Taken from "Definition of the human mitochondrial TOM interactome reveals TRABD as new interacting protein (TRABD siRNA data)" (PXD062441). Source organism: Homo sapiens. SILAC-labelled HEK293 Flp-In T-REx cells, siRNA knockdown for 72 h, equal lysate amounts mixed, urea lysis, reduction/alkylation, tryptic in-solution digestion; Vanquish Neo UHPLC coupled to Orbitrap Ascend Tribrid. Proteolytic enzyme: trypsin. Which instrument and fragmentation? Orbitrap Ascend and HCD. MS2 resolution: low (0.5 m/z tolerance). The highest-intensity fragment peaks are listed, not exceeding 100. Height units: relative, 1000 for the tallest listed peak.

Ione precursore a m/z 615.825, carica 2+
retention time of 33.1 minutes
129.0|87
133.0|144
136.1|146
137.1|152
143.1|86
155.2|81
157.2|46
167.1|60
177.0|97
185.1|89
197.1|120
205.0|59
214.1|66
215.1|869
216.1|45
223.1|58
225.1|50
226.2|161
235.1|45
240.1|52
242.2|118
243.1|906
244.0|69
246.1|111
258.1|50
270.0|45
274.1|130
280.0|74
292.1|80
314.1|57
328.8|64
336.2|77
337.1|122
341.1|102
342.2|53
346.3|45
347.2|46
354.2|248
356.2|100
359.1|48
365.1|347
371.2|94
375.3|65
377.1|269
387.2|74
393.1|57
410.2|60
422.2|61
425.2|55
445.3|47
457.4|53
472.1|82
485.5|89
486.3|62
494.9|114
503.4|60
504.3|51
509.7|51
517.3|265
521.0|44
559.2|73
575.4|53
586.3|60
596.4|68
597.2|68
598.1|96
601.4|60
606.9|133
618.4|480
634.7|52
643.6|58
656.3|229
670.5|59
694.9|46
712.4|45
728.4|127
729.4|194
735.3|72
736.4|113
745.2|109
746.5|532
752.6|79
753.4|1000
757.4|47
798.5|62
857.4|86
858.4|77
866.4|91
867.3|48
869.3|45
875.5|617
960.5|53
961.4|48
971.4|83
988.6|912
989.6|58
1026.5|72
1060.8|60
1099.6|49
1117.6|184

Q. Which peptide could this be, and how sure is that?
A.
1. LELEQTYQAK(+8.01) (high)

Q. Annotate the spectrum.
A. 155.2 = y1 +K(+8.01), 226.2 = y2 +A, 354.2 = y3 +Q, 517.3 = y4 +Y, 618.4 = y5 +T, 746.5 = y6 +Q, 875.5 = y7 +E, 988.6 = y8 +L, 494.9 = y8++, 1117.6 = y9 +E, 243.1 = b2 +LE, 356.2 = b3 +L, 137.1 = y1-H2O, 601.4 = y5-NH3, 729.4 = y6-NH3, 857.4 = y7-H2O, 1099.6 = y9-H2O, 225.1 = b2-H2O, 596.4 = b5-NH3, 215.1 = a2, 457.4 = a4, 606.9 = prec-H2O++, 136.1 = immonium Y, 989.6 = y8 13C

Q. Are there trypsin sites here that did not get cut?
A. Missed sites: 0.

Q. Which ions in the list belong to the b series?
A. b2 and b3.

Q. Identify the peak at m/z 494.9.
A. mz=494.9; ion=y8++; description=the last 8 residues (LEQTYQAK), charge 2+

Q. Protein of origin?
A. Lamin-B2 (LMNB2, Q03252), residues 276 to 285.